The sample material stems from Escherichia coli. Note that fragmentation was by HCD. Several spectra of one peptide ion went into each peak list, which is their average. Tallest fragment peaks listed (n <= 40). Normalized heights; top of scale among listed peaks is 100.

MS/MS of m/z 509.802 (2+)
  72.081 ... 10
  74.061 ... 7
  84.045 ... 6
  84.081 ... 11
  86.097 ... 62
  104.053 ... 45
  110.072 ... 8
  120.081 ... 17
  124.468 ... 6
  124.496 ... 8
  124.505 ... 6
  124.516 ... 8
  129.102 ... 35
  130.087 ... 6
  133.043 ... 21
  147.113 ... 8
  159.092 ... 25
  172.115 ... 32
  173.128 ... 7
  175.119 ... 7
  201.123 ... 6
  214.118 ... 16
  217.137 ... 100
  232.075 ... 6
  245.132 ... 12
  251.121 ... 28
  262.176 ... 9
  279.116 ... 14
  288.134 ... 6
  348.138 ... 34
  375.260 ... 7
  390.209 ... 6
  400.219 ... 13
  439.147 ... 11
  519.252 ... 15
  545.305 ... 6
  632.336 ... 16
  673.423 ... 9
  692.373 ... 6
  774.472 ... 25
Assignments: y1 (147.11), y2 (262.18), y3 (375.26), y6 (673.42), y7 (774.47), b2 (245.13), y1-H2O (129.10), y1-NH3 (130.09), a2 (217.14), TGIQ internal (400.22), imm. T (74.06), imm. Q-NH3 (84.05), imm. K-NH3 (84.08), imm. L/I (86.10), imm. M (104.05)
Match: MITGIQIT(me)K
Certainty: very high
Formula: C45H83N11O13S
Theoretical neutral mass: 1017.5893 Da
Bond coverage: 5 of 8
Protein's organism: Escherichia coli
Stretches of unproven order: M1-I2, G4-Q6